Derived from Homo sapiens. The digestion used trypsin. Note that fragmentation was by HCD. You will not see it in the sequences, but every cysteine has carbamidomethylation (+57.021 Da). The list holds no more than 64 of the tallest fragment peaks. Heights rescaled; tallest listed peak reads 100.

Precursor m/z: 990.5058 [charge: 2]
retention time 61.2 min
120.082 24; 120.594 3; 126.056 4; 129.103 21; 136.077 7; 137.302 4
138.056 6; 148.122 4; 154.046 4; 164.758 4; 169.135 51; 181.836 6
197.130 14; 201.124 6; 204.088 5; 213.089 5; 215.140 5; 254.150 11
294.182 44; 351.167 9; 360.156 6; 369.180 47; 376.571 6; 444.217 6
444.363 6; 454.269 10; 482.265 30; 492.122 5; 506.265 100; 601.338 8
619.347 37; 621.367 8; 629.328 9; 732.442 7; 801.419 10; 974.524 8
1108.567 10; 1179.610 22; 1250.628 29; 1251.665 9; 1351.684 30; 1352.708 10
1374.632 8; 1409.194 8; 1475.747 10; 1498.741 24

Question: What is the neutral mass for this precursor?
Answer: It comes to 1978.997 Da, via (m/z − 1.00728) × 2.

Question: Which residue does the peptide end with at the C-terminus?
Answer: K, lysine.

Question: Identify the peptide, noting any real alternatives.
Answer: PVGDLFTAAMNMILPDFK, probability 99%

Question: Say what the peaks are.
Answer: 294.182 is y2, 506.265 is y4, 619.347 is y5, 732.442 is y6, 1108.567 is y9, 1179.610 is y10, 1250.628 is y11, 1351.684 is y12, 1498.741 is y13, 197.130 is b2, 254.150 is b3, 369.180 is b4, 482.265 is b5, 629.328 is b6, 801.419 is b8, 129.103 is y1-H2O, 601.338 is y5-H2O, 351.167 is b4-H2O, 169.135 is a2, 454.269 is a5, 213.089 is int PD, 360.156 is int PDF, 120.082 is imm(F)